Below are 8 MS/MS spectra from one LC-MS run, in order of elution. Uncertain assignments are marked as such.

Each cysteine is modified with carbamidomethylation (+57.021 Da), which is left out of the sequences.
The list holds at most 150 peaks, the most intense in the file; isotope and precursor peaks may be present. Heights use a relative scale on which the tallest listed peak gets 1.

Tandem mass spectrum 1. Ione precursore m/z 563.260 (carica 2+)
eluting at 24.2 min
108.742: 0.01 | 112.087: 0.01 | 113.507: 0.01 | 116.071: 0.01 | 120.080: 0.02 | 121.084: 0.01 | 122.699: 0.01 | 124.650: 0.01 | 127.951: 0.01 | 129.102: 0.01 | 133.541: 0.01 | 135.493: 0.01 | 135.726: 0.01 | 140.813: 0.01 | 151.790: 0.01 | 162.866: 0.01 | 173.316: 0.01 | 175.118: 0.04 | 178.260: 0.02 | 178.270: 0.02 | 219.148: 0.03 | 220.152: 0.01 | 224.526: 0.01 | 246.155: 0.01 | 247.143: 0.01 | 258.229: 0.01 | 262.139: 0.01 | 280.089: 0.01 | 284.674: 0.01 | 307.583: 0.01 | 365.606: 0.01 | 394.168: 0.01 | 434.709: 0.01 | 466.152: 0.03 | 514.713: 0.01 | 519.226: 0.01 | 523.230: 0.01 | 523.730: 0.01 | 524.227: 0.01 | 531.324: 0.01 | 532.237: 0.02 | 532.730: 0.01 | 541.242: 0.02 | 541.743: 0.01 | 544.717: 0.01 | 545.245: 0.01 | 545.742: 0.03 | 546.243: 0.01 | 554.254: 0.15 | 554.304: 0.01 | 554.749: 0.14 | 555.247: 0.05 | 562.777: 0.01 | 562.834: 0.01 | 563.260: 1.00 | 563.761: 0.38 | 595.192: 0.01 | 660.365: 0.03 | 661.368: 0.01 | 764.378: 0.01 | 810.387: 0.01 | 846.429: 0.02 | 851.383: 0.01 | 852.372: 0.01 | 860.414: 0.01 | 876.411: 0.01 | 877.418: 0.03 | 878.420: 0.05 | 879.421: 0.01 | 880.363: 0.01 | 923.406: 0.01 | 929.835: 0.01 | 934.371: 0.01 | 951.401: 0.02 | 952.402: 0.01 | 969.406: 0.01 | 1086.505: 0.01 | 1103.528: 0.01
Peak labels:
y1 +R	175.118
y2 +A	246.155
y5 +ATL	531.324
y6 +E	660.365
y8 +AD	846.429
b2 +QE[Cation:Na]	280.089
b4 +AD	466.152
b5 +E	595.192
b8 +ATL	880.363
b9 +A	951.401
b9-NH3	934.371
a8	852.372
a9	923.406
precursor-H2O^2+	554.254
precursor^2+	563.260
imm(R-NH3)	112.087
precursor^2+ 13C	563.761
y6 13C	661.368
b9 13C	952.402
Peptide candidates: {"QEADEATLAR with a sodium ion in place of a proton (+21.982 Da); the site is not settled": 0.90}

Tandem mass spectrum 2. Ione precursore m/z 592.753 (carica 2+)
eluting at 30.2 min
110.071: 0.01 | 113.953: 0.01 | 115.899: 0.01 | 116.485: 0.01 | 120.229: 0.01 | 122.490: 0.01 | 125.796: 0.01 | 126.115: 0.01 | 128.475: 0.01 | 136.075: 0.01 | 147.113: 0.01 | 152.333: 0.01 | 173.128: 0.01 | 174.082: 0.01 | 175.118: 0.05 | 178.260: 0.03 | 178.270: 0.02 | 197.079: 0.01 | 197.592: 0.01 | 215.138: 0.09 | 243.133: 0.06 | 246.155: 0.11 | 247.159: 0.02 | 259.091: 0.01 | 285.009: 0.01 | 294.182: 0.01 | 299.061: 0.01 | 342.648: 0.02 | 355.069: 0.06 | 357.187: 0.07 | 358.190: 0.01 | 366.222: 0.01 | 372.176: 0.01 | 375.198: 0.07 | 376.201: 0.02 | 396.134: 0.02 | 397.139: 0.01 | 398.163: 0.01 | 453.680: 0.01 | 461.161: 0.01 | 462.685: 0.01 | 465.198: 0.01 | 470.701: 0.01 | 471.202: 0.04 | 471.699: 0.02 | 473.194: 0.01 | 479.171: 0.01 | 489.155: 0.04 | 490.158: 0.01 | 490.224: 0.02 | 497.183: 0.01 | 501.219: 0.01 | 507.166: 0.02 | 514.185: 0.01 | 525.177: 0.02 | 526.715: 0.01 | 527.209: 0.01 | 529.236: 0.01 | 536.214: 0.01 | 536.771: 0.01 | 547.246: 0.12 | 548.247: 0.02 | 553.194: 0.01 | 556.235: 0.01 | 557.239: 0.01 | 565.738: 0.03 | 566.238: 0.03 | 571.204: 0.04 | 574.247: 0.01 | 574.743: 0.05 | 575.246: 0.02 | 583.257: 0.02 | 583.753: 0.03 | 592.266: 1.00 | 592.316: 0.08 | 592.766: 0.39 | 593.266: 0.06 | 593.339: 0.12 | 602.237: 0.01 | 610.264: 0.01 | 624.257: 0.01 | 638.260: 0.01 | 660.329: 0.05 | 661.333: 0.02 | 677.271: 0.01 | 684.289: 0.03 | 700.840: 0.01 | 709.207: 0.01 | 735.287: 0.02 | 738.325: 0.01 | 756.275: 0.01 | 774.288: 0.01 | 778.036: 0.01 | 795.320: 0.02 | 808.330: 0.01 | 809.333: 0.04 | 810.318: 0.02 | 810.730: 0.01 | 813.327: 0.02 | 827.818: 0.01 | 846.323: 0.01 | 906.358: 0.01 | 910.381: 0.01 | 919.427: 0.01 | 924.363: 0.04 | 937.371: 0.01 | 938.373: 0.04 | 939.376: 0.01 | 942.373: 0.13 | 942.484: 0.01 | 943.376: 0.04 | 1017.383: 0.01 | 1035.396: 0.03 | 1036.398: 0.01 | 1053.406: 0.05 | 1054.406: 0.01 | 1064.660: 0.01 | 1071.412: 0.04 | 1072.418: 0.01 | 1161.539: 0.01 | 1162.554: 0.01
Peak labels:
y1 +R	175.118
y2 +A	246.155
y3 +E	375.198
y4 +D	490.224
y5 +G	547.246
y6 +L	660.329
y7 +E[Cation:Al]	813.327
y8 +E	942.373
y9 +E	1071.412
y9^2+	536.214
b2 +IE	243.133
b3 +E	372.176
b4 +E[Cation:Al]	525.177
b5 +L	638.260
y3-H2O	357.187
y4-NH3	473.194
y5-H2O	529.236
y7-H2O	795.320
y7-H2O^2+	398.163
y8-H2O	924.363
y8-H2O^2+	462.685
y9-H2O	1053.406
y9-H2O^2+	527.209
b4-H2O	507.166
b6-H2O	677.271
a2	215.138
a4	497.183
a5	610.264
precursor-H2O^2+	583.753
int(EE)	259.091
int(EE[Cation:Al]L)	396.134
y2 13C	247.159
y3-H2O 13C	358.190
y3 13C	376.201
int(EE[Cation:Al]L) 13C	397.139
y5 13C	548.247
y6 13C	661.333
y8 13C	943.376
y9-H2O 13C	1054.406
y9 13C	1072.418
Peptide candidates: {"IEEELGDEAR, carrying an aluminium ion in place of three protons (+23.958 Da) at an undetermined site": 0.90}

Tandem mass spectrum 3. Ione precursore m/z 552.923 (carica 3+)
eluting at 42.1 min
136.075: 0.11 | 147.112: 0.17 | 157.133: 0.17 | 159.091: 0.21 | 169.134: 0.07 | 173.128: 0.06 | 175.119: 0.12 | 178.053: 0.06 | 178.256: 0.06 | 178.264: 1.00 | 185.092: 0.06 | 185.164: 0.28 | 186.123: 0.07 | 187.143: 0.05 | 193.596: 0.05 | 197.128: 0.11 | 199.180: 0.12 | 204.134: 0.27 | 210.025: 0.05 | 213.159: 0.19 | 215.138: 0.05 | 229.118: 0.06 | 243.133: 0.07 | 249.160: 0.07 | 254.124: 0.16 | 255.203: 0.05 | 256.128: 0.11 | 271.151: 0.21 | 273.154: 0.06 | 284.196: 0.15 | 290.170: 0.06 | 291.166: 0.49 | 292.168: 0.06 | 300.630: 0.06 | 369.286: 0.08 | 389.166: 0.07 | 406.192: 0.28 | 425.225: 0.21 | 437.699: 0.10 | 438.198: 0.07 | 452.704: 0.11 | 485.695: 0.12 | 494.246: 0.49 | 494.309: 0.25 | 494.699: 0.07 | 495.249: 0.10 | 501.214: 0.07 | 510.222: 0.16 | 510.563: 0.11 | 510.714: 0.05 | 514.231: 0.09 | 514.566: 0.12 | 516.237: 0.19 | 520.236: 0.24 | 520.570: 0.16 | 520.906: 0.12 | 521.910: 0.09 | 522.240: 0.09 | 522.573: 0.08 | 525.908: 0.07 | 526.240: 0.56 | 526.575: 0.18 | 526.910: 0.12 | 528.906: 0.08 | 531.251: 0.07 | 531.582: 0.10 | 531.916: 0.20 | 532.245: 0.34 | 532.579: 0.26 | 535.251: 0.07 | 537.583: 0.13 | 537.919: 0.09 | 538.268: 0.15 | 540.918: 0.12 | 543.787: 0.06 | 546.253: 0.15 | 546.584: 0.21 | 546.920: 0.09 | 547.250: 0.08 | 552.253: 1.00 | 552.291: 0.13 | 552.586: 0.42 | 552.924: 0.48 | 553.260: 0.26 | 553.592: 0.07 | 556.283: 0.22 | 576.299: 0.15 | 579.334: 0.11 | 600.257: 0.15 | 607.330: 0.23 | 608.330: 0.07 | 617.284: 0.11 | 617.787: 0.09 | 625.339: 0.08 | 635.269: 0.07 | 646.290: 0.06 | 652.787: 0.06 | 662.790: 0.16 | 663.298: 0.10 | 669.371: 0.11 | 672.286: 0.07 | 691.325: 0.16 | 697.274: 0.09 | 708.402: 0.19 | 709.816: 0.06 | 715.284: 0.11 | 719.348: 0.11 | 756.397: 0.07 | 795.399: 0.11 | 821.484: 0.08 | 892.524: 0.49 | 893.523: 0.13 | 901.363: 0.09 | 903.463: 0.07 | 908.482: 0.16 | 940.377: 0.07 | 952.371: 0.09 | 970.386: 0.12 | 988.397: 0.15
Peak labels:
y1 +K	147.112
y2 +G	204.134
y3 +S	291.166
y4 +D	406.192
y6 +GL	576.299
y7 +D[Cation:Al]	715.284
y8 +W	901.363
y9 +S	988.397
y9^2+	494.699
b2 +NR	271.151
b5 +PTS	556.283
b6 +I	669.371
b7 +S	756.397
y2-H2O	186.123
y3-H2O	273.154
y4-NH3	389.166
y7-H2O	697.274
y9-H2O	970.386
y9-H2O^2+	485.695
b2-NH3	254.124
b5-H2O	538.268
b11-H2O^2+	617.284
precursor^3+	552.924
imm(W)	159.091
y3 13C	292.168
precursor^3+ 13C	553.260
precursor^3+ 13C2	553.592
b11-H2O^2+ 13C	617.787
Peptide candidates: {"NRPTSISWDGLDSGK plus an aluminium ion in place of three protons (+23.958 Da), site not determined": 0.90}

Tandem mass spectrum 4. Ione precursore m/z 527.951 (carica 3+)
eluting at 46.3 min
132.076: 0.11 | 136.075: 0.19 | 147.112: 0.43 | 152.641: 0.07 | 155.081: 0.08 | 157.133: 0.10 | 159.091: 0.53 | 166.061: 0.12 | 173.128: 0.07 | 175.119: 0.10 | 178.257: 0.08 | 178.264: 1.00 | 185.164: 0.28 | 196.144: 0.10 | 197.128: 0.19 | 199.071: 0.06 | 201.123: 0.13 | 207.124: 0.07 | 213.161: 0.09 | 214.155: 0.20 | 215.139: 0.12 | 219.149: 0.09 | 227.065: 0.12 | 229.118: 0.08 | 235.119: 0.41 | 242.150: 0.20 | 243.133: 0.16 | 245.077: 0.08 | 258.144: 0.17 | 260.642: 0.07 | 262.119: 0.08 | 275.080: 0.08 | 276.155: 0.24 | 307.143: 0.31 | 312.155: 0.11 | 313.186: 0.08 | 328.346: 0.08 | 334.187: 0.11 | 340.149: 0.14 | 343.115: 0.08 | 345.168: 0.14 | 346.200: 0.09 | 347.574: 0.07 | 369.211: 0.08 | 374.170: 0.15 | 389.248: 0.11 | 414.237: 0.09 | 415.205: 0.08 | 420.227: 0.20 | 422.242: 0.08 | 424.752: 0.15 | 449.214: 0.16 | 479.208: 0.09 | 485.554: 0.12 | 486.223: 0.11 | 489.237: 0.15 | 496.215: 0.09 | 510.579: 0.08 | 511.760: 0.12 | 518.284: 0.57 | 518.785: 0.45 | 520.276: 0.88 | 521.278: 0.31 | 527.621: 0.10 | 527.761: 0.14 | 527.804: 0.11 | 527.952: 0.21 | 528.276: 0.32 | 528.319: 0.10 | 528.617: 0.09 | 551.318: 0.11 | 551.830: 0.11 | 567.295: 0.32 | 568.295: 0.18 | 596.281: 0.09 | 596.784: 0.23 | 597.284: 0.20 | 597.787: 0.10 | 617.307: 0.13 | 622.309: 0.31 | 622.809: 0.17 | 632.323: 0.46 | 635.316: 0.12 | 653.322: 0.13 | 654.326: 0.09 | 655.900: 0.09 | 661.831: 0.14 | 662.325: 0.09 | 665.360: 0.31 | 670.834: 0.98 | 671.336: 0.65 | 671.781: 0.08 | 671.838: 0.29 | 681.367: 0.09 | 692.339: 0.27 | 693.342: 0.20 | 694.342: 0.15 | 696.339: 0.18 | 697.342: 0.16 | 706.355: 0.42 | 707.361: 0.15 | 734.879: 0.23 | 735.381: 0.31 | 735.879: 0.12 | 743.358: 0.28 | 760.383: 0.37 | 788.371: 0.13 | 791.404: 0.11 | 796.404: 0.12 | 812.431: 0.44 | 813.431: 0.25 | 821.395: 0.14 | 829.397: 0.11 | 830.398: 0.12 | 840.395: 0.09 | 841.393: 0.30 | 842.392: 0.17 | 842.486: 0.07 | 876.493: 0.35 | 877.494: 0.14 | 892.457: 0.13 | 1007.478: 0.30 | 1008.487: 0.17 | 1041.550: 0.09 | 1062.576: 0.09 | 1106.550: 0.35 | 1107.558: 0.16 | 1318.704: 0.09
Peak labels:
y1 +K	147.112
y2 +E	276.155
y4 +PF	520.276
y4^2+	260.642
y5 +W	706.355
y7 +SV	892.457
y8 +D	1007.478
y9 +V	1106.550
y10^2+ +H	622.309
y10^3+	415.205
y11^2+ +P	670.834
y12^2+ +K	734.879
b8	876.493
b9 +W	1062.576
y2-H2O	258.144
y5-NH3^2+	345.168
y11-H2O^2+	661.831
precursor^3+	527.952
int(PHV)	334.187
int(PFE)	374.170
int(PHVD)	449.214
int(PHVDSV)	635.316
imm(W)	159.091
y4 13C	521.278
y10^2+ 13C	622.809
y11^2+ 13C	671.336
y11^2+ 13C2	671.838
y5 13C	707.361
y12^2+ 13C	735.381
y12^2+ 13C2	735.879
b8 13C	877.494
y8 13C	1008.487
y9 13C	1107.558
Peptide candidates: {"IKPHVDSVWPFEK": 0.99}
Formula: C76H112N18O19; Monoisotopic mass: 1580.8351 Da

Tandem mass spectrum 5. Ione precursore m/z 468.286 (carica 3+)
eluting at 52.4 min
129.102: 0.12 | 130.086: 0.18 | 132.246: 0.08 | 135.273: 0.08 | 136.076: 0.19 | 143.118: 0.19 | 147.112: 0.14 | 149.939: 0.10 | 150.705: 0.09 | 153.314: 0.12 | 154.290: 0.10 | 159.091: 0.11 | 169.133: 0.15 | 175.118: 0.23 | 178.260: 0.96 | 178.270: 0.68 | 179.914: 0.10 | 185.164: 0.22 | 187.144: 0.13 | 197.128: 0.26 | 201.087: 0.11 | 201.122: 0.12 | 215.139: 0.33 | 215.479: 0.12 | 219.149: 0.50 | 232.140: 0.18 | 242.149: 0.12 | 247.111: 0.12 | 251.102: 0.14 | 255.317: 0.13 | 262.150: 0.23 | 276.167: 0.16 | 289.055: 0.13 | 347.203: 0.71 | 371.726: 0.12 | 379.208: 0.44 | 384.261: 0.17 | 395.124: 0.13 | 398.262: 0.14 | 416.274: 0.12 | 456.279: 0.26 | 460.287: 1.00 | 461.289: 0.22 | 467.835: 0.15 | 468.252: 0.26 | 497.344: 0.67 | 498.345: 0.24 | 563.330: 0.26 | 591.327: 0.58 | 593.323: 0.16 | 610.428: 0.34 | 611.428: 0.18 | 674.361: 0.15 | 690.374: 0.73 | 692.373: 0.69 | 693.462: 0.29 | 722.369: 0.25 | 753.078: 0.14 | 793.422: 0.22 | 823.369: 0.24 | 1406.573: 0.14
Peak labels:
y1 +R	175.118
y2 +T	276.167
y3 +A	347.203
y4 +L	460.287
y5 +M	591.327
y6 +T	692.373
y7 +T	793.422
b4	384.261
b5 +I	497.344
b6 +L	610.428
y6-H2O	674.361
b7-H2O	693.462
int(GAI)	242.149
y4 13C	461.289
b5 13C	498.345
b6 13C	611.428
Peptide candidates: {"LK[Methyl]GAILTTMLATR": 0.85, "something else": 0.15}
Formula: C62H115N17O17S; Monoisotopic mass: 1401.8378 Da

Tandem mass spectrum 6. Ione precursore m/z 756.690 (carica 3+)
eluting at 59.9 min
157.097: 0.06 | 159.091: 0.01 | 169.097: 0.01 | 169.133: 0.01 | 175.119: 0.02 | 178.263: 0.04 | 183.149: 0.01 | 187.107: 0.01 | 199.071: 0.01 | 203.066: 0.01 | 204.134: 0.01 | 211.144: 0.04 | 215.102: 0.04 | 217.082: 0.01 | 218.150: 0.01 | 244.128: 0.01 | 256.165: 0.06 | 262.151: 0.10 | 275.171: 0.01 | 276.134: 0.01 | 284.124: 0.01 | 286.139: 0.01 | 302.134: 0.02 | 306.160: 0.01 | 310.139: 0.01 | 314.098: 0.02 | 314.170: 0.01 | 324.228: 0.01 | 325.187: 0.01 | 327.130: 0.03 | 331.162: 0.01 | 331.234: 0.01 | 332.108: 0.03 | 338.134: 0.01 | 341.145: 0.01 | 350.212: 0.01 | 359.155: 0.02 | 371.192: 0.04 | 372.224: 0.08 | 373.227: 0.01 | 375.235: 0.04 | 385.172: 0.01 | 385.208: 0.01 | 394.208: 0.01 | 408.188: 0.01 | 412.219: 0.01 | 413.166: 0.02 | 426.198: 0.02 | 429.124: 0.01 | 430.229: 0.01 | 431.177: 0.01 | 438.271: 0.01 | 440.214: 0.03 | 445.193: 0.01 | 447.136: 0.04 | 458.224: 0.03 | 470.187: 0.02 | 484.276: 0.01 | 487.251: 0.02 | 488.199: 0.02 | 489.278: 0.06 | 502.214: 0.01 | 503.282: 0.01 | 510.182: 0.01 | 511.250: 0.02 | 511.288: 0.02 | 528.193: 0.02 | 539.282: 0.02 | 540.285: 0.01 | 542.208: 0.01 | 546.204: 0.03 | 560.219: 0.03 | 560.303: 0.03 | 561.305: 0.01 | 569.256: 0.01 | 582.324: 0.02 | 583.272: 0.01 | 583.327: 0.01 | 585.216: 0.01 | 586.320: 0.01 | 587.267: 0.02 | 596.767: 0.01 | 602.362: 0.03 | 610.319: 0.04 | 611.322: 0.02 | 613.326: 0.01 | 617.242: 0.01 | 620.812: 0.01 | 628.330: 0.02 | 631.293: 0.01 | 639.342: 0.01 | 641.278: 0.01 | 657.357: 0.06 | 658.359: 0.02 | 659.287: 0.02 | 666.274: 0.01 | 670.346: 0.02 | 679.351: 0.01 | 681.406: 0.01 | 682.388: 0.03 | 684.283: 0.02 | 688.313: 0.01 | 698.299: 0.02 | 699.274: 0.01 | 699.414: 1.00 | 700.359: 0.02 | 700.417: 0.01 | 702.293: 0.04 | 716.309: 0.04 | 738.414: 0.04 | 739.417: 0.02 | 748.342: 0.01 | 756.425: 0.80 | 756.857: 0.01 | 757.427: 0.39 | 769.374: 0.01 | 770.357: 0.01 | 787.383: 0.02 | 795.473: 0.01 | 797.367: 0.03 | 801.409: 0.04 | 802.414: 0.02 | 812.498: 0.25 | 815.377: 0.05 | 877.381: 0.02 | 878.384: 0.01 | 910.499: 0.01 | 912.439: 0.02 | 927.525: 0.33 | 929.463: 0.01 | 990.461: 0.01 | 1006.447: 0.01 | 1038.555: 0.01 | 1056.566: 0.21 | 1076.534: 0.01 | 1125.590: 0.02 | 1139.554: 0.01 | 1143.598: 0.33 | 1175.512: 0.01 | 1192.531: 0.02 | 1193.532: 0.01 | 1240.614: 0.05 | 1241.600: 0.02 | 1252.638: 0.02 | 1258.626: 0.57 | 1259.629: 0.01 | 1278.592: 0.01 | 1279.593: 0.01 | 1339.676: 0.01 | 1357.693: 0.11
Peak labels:
y2 +GK	204.134
y3 +A	275.171
y4 +P	372.224
y5 +D	487.251
y5^2+	244.128
y6 +V	586.320
y7 +N	700.359
y8 +T	801.409
y9 +Q	929.463
y10 +F	1076.534
y12 +SD	1278.592
b6	748.342
b7 +E	877.381
b8 +L	990.461
b10 +SD	1192.531
b10^2+	596.767
y2-NH3	187.107
y9-NH3	912.439
y12-NH3^2+	631.293
b10-NH3	1175.512
a2	306.160
imm(W)	159.091
y4 13C	373.227
y8 13C	802.414
b7 13C	878.384
b10 13C	1193.532
y12 13C	1279.593
Peptide candidates: {"WFKN[Deamidated]GNELSDFQTNVDPAGK": 0.70, "WFKNGN[Deamidated]ELSDFQTNVDPAGK": 0.15, "something else": 0.15}

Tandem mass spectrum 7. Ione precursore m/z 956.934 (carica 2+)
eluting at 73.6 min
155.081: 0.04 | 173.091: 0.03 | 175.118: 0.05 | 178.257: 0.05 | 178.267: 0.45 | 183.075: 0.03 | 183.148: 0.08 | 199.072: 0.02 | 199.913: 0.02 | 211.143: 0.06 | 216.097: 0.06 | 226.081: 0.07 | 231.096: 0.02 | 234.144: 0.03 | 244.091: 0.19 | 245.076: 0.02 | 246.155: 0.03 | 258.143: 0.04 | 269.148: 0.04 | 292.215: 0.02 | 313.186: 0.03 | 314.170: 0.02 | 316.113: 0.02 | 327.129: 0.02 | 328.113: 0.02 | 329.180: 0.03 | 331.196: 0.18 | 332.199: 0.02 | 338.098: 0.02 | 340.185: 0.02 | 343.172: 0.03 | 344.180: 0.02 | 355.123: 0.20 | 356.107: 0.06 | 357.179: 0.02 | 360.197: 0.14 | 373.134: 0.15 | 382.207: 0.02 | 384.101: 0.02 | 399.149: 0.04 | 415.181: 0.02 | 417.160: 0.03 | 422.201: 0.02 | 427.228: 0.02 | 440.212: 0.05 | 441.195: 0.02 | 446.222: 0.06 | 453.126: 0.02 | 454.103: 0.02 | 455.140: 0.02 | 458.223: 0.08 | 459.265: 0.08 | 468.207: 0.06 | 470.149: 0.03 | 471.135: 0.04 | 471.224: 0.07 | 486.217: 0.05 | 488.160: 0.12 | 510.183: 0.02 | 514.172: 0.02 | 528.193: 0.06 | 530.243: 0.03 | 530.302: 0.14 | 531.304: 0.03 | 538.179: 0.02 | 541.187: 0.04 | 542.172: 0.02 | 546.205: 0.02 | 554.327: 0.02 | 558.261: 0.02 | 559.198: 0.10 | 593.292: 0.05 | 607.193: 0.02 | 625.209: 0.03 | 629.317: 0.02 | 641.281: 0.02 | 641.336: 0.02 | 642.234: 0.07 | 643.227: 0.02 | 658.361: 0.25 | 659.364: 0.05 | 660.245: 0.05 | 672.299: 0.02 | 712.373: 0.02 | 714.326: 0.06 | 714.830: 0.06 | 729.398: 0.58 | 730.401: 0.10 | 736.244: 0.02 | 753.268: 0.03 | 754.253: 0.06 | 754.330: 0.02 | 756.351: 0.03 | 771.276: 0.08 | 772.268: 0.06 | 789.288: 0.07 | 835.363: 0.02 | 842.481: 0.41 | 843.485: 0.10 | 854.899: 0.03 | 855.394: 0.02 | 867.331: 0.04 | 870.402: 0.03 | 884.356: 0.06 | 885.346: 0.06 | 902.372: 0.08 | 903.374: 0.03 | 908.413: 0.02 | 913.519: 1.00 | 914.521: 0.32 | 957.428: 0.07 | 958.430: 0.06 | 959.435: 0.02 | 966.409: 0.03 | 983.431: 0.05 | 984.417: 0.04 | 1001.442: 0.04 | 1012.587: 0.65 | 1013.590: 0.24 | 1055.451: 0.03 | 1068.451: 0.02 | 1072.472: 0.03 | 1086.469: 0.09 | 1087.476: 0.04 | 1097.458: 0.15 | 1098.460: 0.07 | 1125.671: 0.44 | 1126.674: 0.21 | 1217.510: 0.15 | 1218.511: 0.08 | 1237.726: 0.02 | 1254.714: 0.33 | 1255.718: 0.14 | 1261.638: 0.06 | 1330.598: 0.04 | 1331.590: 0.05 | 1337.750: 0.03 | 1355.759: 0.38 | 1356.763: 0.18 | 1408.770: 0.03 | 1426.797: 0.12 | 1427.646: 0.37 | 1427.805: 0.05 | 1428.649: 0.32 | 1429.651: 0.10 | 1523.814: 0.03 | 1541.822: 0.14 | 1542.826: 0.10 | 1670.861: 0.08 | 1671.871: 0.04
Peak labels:
y2 +SK	234.144
y3 +P	331.196
y4 +D	446.222
y5 +F	593.292
y6 +Y	756.351
y7 +N	870.402
y9 +ES	1086.469
y10 +M	1217.510
y11 +L	1330.598
y12 +P	1427.646
y12^2+	714.326
b3 +EAN[Deamidated]	316.113
b4 +G	373.134
b5 +L	486.217
y3-H2O	313.186
y3-NH3	314.170
y9-H2O	1068.451
b2-H2O	183.075
b4-H2O	355.123
b4-NH3	356.107
b5-H2O	468.207
a2	173.091
a5	458.223
y3 13C	332.199
y12^2+ 13C	714.830
y9 13C	1087.476
y10 13C	1218.511
y11 13C	1331.590
y12 13C	1428.649
y12 13C2	1429.651
Peptide candidates: {"EAN[Deamidated]GLPLMESNYFDPSK": 0.98}
Formula: C84H125N19O30S; Monoisotopic mass: 1911.8560 Da

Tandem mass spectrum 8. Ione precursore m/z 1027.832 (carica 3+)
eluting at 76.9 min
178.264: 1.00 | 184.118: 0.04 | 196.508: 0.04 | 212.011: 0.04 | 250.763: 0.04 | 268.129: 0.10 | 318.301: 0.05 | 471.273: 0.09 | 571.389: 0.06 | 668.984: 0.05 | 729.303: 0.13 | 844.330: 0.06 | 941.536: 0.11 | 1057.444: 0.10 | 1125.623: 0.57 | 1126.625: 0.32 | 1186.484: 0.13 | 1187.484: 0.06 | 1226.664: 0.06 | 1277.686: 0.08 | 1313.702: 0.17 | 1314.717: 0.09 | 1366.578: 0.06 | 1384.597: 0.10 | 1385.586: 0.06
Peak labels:
y5	571.389
y9	941.536
y9^2+	471.273
y11 +PS	1125.623
y12 +T	1226.664
y13 +S	1313.702
b7	729.303
b8 +N[Deamidated]	844.330
b11 +GGV	1057.444
b12 +E	1186.484
b14-H2O	1366.578
y11 13C	1126.625
b12 13C	1187.484
Peptide candidates: {"DPSSNDIN[Deamidated]GGVEPTPSTVSTPSPSADLLGLR": 0.85, "something else": 0.15}
Formula: C129H209N35O52; Monoisotopic mass: 3080.4786 Da

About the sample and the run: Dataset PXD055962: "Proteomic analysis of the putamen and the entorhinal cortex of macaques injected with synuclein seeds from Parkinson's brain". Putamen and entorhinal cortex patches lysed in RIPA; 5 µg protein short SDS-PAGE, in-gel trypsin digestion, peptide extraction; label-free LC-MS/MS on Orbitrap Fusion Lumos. Sample details: organism: Papio (baboon). Cleaved with trypsin. Instrument and fragmentation method: Orbitrap Fusion Lumos, HCD.